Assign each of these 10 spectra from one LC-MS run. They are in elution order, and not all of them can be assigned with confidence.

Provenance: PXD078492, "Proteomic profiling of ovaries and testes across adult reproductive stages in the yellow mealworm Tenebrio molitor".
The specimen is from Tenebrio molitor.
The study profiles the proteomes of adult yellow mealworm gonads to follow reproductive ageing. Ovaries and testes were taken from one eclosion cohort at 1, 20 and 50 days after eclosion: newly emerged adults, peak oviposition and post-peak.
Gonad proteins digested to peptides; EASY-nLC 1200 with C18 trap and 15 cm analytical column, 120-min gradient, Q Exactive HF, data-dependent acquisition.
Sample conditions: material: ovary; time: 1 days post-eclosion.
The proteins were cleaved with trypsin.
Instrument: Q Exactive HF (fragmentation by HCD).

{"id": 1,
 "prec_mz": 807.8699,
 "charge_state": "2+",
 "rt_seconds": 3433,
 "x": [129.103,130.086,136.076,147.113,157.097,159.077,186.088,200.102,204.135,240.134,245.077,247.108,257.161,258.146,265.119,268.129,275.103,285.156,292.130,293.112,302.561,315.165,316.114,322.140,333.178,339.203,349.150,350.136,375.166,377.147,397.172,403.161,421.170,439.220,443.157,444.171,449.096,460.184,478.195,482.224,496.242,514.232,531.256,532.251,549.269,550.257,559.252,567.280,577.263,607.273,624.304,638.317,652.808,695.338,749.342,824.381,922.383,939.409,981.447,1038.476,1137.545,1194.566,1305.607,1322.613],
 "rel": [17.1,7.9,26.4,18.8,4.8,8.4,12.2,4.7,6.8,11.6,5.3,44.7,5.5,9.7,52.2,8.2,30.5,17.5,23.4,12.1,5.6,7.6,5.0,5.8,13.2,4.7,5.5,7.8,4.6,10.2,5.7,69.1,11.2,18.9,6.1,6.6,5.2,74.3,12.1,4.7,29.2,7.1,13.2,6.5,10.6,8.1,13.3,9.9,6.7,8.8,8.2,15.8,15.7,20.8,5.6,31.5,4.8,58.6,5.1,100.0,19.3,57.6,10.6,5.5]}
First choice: EYQGVVDEAQYE[Carbamidomethyl]K - 0.65; EYQGVVDE[Carbamidomethyl]AQYEK - 0.10; anything else - 0.25
The site of the modification is ambiguous.
What each peak is (top candidate): {"y1 +K": 147.11, "y2 +E[Carbamidomethyl]": 333.18, "y3 +Y": 496.24, "y4 +Q": 624.30, "y5 +A": 695.34, "y6 +E": 824.38, "y7 +D": 939.41, "y8 +V": 1038.48, "y9 +V": 1137.55, "y10 +G": 1194.57, "b2 +EY": 293.11, "b3 +Q": 421.17, "b4 +G": 478.20, "b5 +V": 577.26, "y1-H2O": 129.10, "y1-NH3": 130.09, "y2-H2O": 315.17, "y4-NH3": 607.27, "y7-NH3": 922.38, "y11-NH3": 1305.61, "y11-H2O²⁺": 652.81, "b2-H2O": 275.10, "b3-H2O": 403.16, "b4-H2O": 460.18, "b5-H2O": 559.25, "a2": 265.12, "a5": 549.27, "internal GV": 157.10, "internal QG": 186.09, "internal AQ": 200.10, "internal DE": 245.08, "internal QGV": 285.16, "internal YQ": 292.13, "internal DEA": 316.11, "internal YE[Carbamidomethyl]-CO": 322.14, "internal YQG": 349.15, "internal YE[Carbamidomethyl]": 350.14, "internal DEAQ": 444.17, "imm. Y": 136.08}

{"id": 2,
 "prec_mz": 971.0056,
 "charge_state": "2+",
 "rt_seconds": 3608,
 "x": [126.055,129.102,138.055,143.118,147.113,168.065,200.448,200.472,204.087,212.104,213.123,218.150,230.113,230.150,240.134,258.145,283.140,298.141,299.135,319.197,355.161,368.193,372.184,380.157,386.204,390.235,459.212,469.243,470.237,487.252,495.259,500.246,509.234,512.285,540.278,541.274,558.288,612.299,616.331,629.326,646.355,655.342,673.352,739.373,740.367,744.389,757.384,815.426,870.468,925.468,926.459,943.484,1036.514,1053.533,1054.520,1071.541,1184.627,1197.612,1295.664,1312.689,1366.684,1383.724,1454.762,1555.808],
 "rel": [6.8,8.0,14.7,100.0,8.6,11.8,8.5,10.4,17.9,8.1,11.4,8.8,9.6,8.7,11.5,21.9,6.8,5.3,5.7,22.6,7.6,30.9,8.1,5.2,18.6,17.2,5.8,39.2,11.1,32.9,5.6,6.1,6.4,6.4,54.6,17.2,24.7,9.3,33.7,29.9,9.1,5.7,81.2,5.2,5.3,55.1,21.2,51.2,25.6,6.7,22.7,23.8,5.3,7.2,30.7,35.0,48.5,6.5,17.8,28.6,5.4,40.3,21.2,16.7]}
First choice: [Carbamidomethyl]-LSQTAAQLQQAAGPEATAK - 0.55; anything else - 0.45
What each peak is: {"y1 +K": 147.11, "y2 +A": 218.15, "y3 +T": 319.20, "y4 +A": 390.24, "y6 +PE": 616.33, "y7 +G": 673.35, "y8 +A": 744.39, "y9 +A": 815.43, "y10 +Q": 943.48, "y11 +Q": 1071.54, "y12 +L": 1184.63, "y13 +Q": 1312.69, "y14 +A": 1383.72, "y15 +A": 1454.76, "y16 +T": 1555.81, "b2 +[Carbamidomethyl]-LS": 258.15, "b3 +Q": 386.20, "b4 +T": 487.25, "b5 +A": 558.29, "b6 +A": 629.33, "b7 +Q": 757.38, "b8 +L": 870.47, "b11 +QQA": 1197.61, "y1-H2O": 129.10, "y7-H2O": 655.34, "y10-H2O": 925.47, "y10-NH3": 926.46, "y11-H2O": 1053.53, "y11-NH3": 1054.52, "y13-NH3": 1295.66, "b2-H2O": 240.13, "b3-H2O": 368.19, "b4-H2O": 469.24, "b5-H2O": 540.28, "b6-NH3": 612.30, "b7-H2O": 739.37, "a1": 143.12, "a2": 230.15, "internal QT-H2O": 212.10, "internal QT": 230.11, "internal PEA": 298.14, "internal AGPE": 355.16}

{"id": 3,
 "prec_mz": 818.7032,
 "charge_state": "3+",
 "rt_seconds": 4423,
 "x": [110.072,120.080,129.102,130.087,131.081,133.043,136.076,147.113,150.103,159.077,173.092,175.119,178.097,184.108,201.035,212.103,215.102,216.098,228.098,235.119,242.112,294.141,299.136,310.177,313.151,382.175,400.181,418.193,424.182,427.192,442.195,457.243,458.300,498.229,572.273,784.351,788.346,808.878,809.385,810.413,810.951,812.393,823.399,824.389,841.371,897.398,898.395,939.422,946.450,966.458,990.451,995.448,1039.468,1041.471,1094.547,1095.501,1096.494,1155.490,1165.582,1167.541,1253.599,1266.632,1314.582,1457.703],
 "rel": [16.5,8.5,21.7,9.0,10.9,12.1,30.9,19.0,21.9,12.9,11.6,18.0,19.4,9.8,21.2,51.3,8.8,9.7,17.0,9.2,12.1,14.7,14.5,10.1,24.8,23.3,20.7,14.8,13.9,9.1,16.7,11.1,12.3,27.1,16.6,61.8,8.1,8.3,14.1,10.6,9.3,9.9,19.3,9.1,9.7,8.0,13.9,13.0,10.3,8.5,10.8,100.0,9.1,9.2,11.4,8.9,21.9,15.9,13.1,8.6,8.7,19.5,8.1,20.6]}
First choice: ASSATPNTEPNTNATPNPDDFYK selected as M+2 - 0.98
Modified residues: none; Molecular formula: C104H154N28O41; Matched intensity: 57%; From protein: STI1 domain-containing protein (GEV33_003896, A0A8J6HP52); Location: 260-282
What each peak is: {"y1 +K": 147.11, "y2 +Y": 310.18, "y3 +F": 457.24, "y4 +D": 572.27, "y6 +PD": 784.35, "y7 +N": 898.40, "y8 +P": 995.45, "y8²⁺": 498.23, "y9 +T": 1096.49, "y10 +A": 1167.54, "b2 +AS": 159.08, "b5 +SAT": 418.19, "y1-H2O": 129.10, "y1-NH3": 130.09, "b3-H2O": 228.10, "b4-H2O": 299.14, "b5-H2O": 400.18, "b9-H2O": 841.37, "a2": 131.08, "internal AT": 173.09, "internal PN-CO": 184.11, "internal PN": 212.10, "internal NT": 216.10, "internal TPN": 313.15, "internal PNPD": 424.18, "internal PNTN": 427.19, "internal PNTE": 442.20, "imm. F": 120.08, "imm. Y": 136.08}

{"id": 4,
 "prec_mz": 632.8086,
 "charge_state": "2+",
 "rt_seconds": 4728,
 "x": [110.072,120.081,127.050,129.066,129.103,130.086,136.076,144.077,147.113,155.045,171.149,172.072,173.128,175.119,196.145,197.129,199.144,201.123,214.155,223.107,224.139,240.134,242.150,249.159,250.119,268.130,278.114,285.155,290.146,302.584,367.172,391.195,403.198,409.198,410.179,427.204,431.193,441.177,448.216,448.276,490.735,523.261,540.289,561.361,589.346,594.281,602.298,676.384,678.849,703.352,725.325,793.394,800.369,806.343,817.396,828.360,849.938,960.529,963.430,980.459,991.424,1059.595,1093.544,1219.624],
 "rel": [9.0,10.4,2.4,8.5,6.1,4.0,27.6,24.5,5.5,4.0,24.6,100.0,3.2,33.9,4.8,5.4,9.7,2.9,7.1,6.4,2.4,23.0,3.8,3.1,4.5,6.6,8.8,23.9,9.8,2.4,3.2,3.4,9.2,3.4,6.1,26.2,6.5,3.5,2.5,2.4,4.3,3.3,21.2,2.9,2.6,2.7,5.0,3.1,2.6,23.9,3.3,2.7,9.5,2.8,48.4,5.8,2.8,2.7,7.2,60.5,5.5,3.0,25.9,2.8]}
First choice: [Carbamyl]-QIYNYIHDR - 0.85; anything else - 0.15
Modified residues: carbamylation on the N-terminus; Molecular formula: C56H81N17O17; Matched intensity: 72%
What each peak is: {"y1 +R": 175.12, "y2 +D": 290.15, "y3 +H": 427.20, "y4 +I": 540.29, "y5 +Y": 703.35, "y6 +N": 817.40, "y6²⁺": 409.20, "y7 +Y": 980.46, "y7²⁺": 490.74, "y8 +I": 1093.54, "b1 +[Carbamyl]-Q": 172.07, "b2 +I": 285.16, "b3 +Y": 448.22, "b5 +NY": 725.33, "y3-NH3": 410.18, "y4-NH3": 523.26, "y6-NH3": 800.37, "y7-NH3": 963.43, "b2-NH3": 268.13, "b3-NH3": 431.19, "a1": 144.08, "internal YN-CO": 250.12, "internal YN": 278.11, "internal IYN": 391.20, "internal YNY": 441.18, "imm. H": 110.07, "imm. Y": 136.08}

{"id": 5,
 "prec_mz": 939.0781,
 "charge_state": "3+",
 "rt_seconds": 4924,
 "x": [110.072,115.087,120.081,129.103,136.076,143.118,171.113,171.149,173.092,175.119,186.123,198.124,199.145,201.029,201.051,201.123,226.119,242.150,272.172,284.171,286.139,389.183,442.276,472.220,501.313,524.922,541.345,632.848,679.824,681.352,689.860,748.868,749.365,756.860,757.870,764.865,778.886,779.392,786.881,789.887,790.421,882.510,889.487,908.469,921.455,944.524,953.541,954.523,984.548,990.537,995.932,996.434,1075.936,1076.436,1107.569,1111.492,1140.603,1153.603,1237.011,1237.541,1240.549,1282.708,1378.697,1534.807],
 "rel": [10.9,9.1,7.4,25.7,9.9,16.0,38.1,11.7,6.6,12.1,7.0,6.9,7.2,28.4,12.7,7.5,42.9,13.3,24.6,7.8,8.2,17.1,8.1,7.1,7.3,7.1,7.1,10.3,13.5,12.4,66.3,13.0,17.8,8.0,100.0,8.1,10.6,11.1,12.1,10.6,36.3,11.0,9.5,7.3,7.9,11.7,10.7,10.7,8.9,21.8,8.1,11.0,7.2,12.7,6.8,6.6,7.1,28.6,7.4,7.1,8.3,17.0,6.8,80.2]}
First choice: VAATSSFC[Carbamidomethyl]LSEEYEC[Carbamidomethyl]GDHLTC[Carbamidomethyl]IHK selected as M+1 - 0.90
Modified residues: carbamidomethylation on C8, carbamidomethylation on C15 and carbamidomethylation on C21; Molecular formula: C118H180N32O42S3; Matched intensity: 18%; From protein: PH domain-containing protein (GEV33_004640, A0A8J6HR49); Location: 186-209
What each peak is: {"y2 +HK": 284.17, "y7": 908.47, "y10 +C[Carbamidomethyl]GD": 1240.55, "y16²⁺": 995.93, "y17²⁺ +C[Carbamidomethyl]": 1075.94, "b2 +VA": 171.11, "b3 +A": 242.15, "y1-H2O": 129.10, "a2": 143.12, "imm. H": 110.07, "imm. F": 120.08, "imm. Y": 136.08, "y16²⁺ M+1": 996.43, "y17²⁺ M+1": 1076.44}

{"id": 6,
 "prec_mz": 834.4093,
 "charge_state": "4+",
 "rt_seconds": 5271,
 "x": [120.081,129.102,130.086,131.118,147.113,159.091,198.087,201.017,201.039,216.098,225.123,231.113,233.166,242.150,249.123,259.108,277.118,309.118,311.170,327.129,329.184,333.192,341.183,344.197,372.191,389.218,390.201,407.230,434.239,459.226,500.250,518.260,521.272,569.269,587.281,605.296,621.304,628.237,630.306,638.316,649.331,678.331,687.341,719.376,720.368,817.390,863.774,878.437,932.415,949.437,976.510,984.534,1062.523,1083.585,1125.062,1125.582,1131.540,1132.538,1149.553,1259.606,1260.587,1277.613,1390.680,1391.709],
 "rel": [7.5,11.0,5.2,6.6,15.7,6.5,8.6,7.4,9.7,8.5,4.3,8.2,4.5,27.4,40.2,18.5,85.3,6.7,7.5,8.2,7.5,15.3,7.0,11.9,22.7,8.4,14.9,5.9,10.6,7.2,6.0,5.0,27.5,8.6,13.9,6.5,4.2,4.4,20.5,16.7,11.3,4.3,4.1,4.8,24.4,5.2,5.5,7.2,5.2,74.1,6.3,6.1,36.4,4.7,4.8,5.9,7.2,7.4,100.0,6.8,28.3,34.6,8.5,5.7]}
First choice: ESQWDVPDKPAEPVSSSGPEQVQC[Carbamidomethyl]SHLLVK selected as M+1 - 0.90
Modified residues: carbamidomethylation on C24; Molecular formula: C144H225N39O50S; Matched intensity: 10%; From protein: peptidylprolyl isomerase (GEV33_010376, A0A8J6HCT0); Location: 497-526
What each peak is: {"y1 +K": 147.11, "y8": 984.53, "y9 +V": 1083.59, "y12²⁺ +PEQ": 719.38, "y16²⁺": 878.44, "y18²⁺ +PV": 976.51, "y21²⁺ +PAE": 1125.06, "y24³⁺ +PDK": 863.77, "y1-H2O": 129.10, "y1-NH3": 130.09, "b3-H2O": 327.13, "b5-H2O": 628.24, "imm. W": 159.09}

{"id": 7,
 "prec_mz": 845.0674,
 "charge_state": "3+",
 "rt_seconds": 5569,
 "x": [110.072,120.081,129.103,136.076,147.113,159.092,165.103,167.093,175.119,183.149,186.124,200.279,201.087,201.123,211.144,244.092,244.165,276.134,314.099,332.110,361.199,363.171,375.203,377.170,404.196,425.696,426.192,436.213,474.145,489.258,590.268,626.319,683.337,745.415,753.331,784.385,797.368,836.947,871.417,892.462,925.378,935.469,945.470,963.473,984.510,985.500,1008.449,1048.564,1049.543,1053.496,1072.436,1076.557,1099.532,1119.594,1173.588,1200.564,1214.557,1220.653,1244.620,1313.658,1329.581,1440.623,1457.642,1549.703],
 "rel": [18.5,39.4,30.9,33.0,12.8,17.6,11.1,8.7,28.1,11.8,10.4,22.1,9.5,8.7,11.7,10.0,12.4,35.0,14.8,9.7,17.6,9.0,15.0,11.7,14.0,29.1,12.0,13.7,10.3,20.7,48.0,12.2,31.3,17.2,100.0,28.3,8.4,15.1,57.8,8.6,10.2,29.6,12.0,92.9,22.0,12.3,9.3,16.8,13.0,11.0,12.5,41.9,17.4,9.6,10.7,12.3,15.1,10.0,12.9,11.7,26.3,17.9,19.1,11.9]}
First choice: [Carbamidomethyl]-FRNDYPLIQDDDLSTGHQWR - 0.70; anything else - 0.30
What each peak is: {"y1 +R": 175.12, "y3 +QW": 489.26, "y4 +H": 626.32, "y5 +G": 683.34, "y6 +T": 784.39, "y7 +S": 871.42, "y7²⁺": 436.21, "y8 +L": 984.51, "y9 +D": 1099.53, "y10 +D": 1214.56, "y11 +D": 1329.58, "y12 +Q": 1457.64, "b2 +[Carbamidomethyl]-FR": 361.20, "b4 +ND": 590.27, "b5 +Y": 753.33, "b5²⁺": 377.17, "b6²⁺ +P": 425.70, "b7 +L": 963.47, "b8 +I": 1076.56, "b12": 1549.70, "y12-NH3": 1440.62, "a7": 935.47, "a8": 1048.56, "internal PL-CO": 183.15, "internal LS": 201.12, "internal PL": 211.14, "internal QD": 244.09, "internal QDDD": 474.15, "imm. H": 110.07, "imm. F": 120.08, "imm. Y": 136.08, "imm. W": 159.09}

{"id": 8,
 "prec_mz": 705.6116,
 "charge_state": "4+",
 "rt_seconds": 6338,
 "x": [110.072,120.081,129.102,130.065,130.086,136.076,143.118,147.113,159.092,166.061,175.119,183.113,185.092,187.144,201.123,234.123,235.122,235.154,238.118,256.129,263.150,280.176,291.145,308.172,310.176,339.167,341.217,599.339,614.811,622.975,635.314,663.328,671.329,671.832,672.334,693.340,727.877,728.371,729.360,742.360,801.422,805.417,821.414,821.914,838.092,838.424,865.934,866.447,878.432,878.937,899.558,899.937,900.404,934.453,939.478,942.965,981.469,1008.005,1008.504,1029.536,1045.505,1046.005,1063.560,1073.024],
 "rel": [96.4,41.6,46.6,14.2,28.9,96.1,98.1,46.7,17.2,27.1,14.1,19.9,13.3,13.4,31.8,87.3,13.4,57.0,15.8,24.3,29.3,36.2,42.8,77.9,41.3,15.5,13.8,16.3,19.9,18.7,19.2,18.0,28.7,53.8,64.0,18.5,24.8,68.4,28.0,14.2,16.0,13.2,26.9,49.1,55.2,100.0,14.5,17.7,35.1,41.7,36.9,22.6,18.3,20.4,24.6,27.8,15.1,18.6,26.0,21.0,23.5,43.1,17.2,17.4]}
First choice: LH[Carbamidomethyl]PSALEHFETSLRDPAFYQLYK - 0.30; [Carbamidomethyl]-LHPSALEHFETSLRDPAFYQLYK - 0.05; anything else - 0.65
The site of the modification is ambiguous.
What each peak is (top candidate): {"y1 +K": 147.11, "y2 +Y": 310.18, "y8": 1029.54, "y13²⁺": 801.42, "y14²⁺ +E": 865.93, "y15²⁺ +F": 939.48, "y16²⁺ +H": 1008.01, "y16³⁺": 672.33, "y21³⁺": 838.09, "b2 +LH[Carbamidomethyl]": 308.17, "b7": 805.42, "b14²⁺": 838.42, "y1-H2O": 129.10, "y1-NH3": 130.09, "a2": 280.18, "internal PSA-H2O": 238.12, "internal PSA": 256.13, "internal PSALEH": 635.31, "imm. H": 110.07, "imm. F": 120.08, "imm. Y": 136.08, "y16²⁺ M+1": 1008.50}

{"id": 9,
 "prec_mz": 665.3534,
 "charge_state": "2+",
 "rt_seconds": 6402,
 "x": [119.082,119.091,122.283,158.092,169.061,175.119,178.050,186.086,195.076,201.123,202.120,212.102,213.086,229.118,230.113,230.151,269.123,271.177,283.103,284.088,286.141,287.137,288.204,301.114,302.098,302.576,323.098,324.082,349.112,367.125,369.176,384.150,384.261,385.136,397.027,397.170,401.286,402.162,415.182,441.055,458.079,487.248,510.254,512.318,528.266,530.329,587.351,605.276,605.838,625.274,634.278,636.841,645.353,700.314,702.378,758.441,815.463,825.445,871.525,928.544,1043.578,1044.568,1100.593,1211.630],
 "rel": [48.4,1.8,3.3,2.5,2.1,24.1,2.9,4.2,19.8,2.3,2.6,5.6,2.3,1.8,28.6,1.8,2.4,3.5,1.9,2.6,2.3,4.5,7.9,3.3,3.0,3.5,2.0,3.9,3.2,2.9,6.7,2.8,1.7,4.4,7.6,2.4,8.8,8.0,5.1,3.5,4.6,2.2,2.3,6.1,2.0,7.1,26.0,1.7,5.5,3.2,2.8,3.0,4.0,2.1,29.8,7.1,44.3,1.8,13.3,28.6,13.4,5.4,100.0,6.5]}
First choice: TQGDILD[Carbamidomethyl]EILR - 0.60; TQGDILDE[Carbamidomethyl]ILR - 0.15; anything else - 0.25
The site of the modification is ambiguous.
What each peak is (top candidate): {"y1 +R": 175.12, "y2 +L": 288.20, "y3 +I": 401.29, "y4 +E": 530.33, "y5 +D[Carbamidomethyl]": 702.38, "y6 +L": 815.46, "y7 +I": 928.54, "y8 +D": 1043.58, "y9 +G": 1100.59, "b2 +TQ": 230.11, "b3 +G": 287.14, "b4 +D": 402.16, "y1-NH3": 158.09, "y2-NH3": 271.18, "y3-NH3": 384.26, "y4-H2O": 512.32, "y10-NH3": 1211.63, "b2-H2O": 212.10, "b2-NH3": 213.09, "b3-H2O": 269.12, "b4-H2O": 384.15, "b4-NH3": 385.14, "a2": 202.12, "internal QG": 186.09, "internal DI-CO": 201.12, "internal DI": 229.12, "internal D[Carbamidomethyl]E-H2O": 284.09, "internal LD[Carbamidomethyl]": 286.14, "internal QGD": 301.11, "internal D[Carbamidomethyl]E": 302.10, "internal LD[Carbamidomethyl]E-H2O": 397.17, "internal LD[Carbamidomethyl]E": 415.18, "internal ILD[Carbamidomethyl]E": 528.27}

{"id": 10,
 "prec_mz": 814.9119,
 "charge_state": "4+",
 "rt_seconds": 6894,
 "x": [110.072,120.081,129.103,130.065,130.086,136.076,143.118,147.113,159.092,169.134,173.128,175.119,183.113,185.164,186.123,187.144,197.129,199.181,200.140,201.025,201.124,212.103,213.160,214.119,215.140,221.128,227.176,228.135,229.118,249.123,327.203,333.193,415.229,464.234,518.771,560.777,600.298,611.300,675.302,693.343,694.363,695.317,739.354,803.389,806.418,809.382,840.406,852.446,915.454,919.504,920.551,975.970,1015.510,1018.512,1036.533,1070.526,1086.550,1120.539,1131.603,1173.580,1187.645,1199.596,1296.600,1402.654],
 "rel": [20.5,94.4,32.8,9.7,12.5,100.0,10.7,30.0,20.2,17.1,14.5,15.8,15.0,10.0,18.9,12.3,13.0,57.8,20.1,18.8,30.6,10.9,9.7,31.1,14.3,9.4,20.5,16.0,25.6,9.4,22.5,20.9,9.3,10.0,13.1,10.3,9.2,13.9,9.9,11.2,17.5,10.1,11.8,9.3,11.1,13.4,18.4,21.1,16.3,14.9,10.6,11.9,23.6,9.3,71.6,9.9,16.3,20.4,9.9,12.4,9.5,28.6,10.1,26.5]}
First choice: IDSTFTIHDPNYNVIVNIYPVFSEDKSK selected as M+1 - 0.90
Modified residues: none; Molecular formula: C149H223N35O47; Matched intensity: 45%; From protein: Apolipophorin (GEV33_014302, A0A8J6LD42); Location: 1454-1481
What each peak is: {"y1 +K": 147.11, "y6": 693.34, "y7 +F": 840.41, "y9 +PV": 1036.53, "y9²⁺": 518.77, "y10 +Y": 1199.60, "y10²⁺": 600.30, "b2 +ID": 229.12, "b8": 915.45, "b14²⁺": 809.38, "y1-H2O": 129.10, "y1-NH3": 130.09, "y9-H2O": 1018.51, "a2": 201.12, "internal NVI": 327.20, "internal PVFSED": 675.30, "imm. H": 110.07, "imm. F": 120.08, "imm. Y": 136.08}